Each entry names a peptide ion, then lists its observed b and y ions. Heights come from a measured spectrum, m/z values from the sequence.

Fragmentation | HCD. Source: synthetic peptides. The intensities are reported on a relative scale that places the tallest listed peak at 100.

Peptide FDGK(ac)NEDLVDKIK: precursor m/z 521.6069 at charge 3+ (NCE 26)
147.1128 9 y1
194.6496 2 y3^2+
260.1969 5 y2
263.1026 17 b2
301.6972 5 y5^2+
302.6399 1 b5^2+
358.2393 7 y6^2+
367.1612 2 b6^2+
388.2918 5 y3
415.7527 3 y7^2+
424.6747 4 b7^2+
480.2740 2 y8^2+
490.2296 5 b4
503.3188 19 y4
537.2955 8 y9^2+
602.3872 25 y5
604.2726 4 b5
622.3483 7 y10^2+
650.8590 100 y11^2+
708.3724 89 y12^2+
733.3151 3 b6
830.4982 9 y7
848.3421 15 b7
959.5408 2 y8
961.4261 3 b8
1073.5837 6 y9

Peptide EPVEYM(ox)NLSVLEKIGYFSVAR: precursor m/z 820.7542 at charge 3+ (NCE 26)
175.1190 15 y1
227.1026 4 b2
246.1561 4 y2
326.1711 5 b3
345.2245 3 y3
432.2565 6 y4
520.7980 11 y9^2+
579.3250 9 y5
585.3193 12 y10^2+
641.8613 26 y11^2+
691.3956 20 y12^2+
734.9116 50 y13^2+
742.3882 18 y6
765.3124 3 b6
791.4536 17 y14^2+
799.4097 82 y7
831.4264 6 b14^2+
848.4750 46 y15^2+
912.4938 36 y8
921.9927 100 y16^2+
992.4393 4 b8
1003.5244 100 y17^2+
1040.5887 13 y9
1068.0457 47 y18^2+
1117.5800 28 y19^2+
1166.1063 7 y20^2+
1169.6313 11 y10
1178.5398 3 b10
1282.7155 11 y11

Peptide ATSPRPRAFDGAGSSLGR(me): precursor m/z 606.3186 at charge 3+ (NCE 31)
173.0921 5 b2
189.1346 8 y1
359.2401 2 y3
383.7196 4 b7^2+
446.2722 3 y4
492.7723 2 b9^2+
513.2780 3 b5
533.3042 5 y5
550.2858 100 b10^2+
578.7965 4 b11^2+
590.3256 17 y6
614.3151 4 b12^2+
652.8389 13 y13^2+
661.3628 4 y7
686.3419 2 b14^2+
718.3842 53 y8
729.8578 5 b15^2+
779.4158 1 y15^2+
786.3999 7 b16^2+
814.9106 25 b17^2+
833.4112 3 y9
980.4796 1 y10
1051.5167 3 y11

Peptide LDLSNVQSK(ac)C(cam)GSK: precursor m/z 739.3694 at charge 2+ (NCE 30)
147.1128 10 y1
229.1183 33 b2
234.1448 6 y2
291.1663 21 y3
342.2024 15 b3
429.2344 3 b4
451.1969 43 y4
468.2344 4 y8^2+
525.2559 8 y9^2+
543.2773 7 b5
568.7719 2 y10^2+
621.3025 17 y5
625.3139 14 y11^2+
642.3457 12 b6
708.3345 69 y6
836.3931 100 y7
935.4615 44 y8
1049.5044 46 y9
1136.5365 61 y10
1249.6205 11 y11
1364.6475 8 y12

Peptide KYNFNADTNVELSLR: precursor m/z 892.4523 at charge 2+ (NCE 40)
175.1190 81 y1
288.2030 13 y2
292.1656 17 b2
375.2350 26 y3
406.2085 10 b3
488.3191 60 y4
553.2769 9 b4
617.3617 26 y5
716.4301 17 y6
830.4730 21 y7
853.3839 3 b7
931.5208 100 y8
1046.5476 42 y9
1068.4745 3 b9
1117.5848 43 y10
1231.6277 42 y11
1378.6962 17 y12
1492.7390 9 y13